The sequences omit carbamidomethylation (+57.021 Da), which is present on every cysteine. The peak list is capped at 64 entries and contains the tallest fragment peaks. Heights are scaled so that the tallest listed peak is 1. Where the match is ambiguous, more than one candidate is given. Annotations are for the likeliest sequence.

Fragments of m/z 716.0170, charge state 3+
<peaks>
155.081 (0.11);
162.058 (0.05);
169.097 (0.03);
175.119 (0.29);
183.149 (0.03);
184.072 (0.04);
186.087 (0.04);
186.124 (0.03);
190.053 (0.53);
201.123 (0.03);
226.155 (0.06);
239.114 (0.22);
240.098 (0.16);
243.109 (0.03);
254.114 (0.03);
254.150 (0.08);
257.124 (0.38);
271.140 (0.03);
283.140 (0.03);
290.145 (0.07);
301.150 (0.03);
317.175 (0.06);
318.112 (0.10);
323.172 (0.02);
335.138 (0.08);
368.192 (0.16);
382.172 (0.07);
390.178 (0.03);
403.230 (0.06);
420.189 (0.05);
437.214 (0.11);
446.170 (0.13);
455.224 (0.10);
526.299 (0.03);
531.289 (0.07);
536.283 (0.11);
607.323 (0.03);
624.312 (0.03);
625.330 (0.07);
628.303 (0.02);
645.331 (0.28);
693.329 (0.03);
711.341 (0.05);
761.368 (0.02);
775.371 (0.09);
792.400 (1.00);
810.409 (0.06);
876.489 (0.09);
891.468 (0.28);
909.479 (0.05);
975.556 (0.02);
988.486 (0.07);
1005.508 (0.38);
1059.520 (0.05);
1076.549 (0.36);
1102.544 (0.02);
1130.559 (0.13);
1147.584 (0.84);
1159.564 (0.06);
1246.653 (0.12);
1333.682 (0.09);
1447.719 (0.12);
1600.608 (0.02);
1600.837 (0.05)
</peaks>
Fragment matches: y1 +R = 175.119, y2 +D = 290.145, y3 +I = 403.230, y4 +Q = 531.289, y5 +N = 645.331, y5²⁺ = 323.172, y6 +F = 792.400, y7 +V = 891.468, y8 +N = 1005.508, y9 +A = 1076.549, y10 +A = 1147.584, y11 +V = 1246.653, y12 +S = 1333.682, y13 +N = 1447.719, b1 +(+42.01)-M(+15.99) = 190.053, b2 +Q = 318.112, b3 +Q = 446.170, y5-NH3 = 628.303, y6-NH3 = 775.371, y8-NH3 = 988.486, y9-NH3 = 1059.520, y10-NH3 = 1130.559, b2-CH4SO = 254.114, b3-CH4SO = 382.172, a1 = 162.058, PG internal = 155.081, AN internal = 186.087, NQ internal = 243.109, PGV internal = 254.150, QQ internal = 257.124, GVN internal = 271.140, QPG internal = 283.140, VNS internal = 301.150, PGVN internal = 368.192, FNQ internal = 390.178, PGVNS internal = 455.224
Peptide call: (+42.01)-M(+15.99)QQPGVNSVAANVFNQIDR
Match probability: 99%
Could also be: none in contention
Modifications: acetylation on the N-terminus and oxidation on M1
Formula: C90H144N28O31S
Calculated monoisotopic mass: 2145.0273 Da
Precursor error: +0.9 ppm
Share of listed intensity explained: 79%
Bond coverage: 16 of 18
Species: Schistosoma mansoni
Stretches of unproven order: P4-V6

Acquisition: The sample analysed here came from Schistosoma mansoni. Sample conditions: material: esophageal fragment; time: adult, 45 days after mouse infection. Enzymatic digestion was performed using trypsin.